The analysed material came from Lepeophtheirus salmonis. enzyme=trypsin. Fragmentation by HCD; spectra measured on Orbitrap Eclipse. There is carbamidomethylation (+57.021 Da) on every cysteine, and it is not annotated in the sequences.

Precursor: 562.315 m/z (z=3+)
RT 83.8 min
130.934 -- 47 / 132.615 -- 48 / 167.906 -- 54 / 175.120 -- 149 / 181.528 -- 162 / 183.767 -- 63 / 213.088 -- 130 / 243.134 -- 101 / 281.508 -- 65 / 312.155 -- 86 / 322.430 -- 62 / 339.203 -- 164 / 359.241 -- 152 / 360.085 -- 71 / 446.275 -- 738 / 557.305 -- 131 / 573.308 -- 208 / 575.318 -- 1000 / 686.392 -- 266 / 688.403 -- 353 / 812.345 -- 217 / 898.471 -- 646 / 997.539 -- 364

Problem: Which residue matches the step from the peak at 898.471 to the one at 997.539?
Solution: The spacing of 99.068 matches valine (V), whose residue mass is 99.068.

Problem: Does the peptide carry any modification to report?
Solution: No reportable modification.

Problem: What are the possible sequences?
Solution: IPIQYAPDVLESALR, very high

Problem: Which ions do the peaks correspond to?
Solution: 175.12 = y1, 359.24 = y3, 446.28 = y4, 575.32 = y5, 688.40 = y6, 686.39 = b6, 898.47 = b8, 997.54 = b9, 557.31 = y5-18, 213.09 = PD internal, 243.13 = LE internal, 312.16 = PDV internal, 339.20 = PIQ internal, 573.31 = PIQYA internal

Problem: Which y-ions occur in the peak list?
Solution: y1, y3, y4, y5 and y6.

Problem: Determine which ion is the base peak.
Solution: m/z 575.318 represents y5, namely the last 5 residues (ESALR), charge 1+.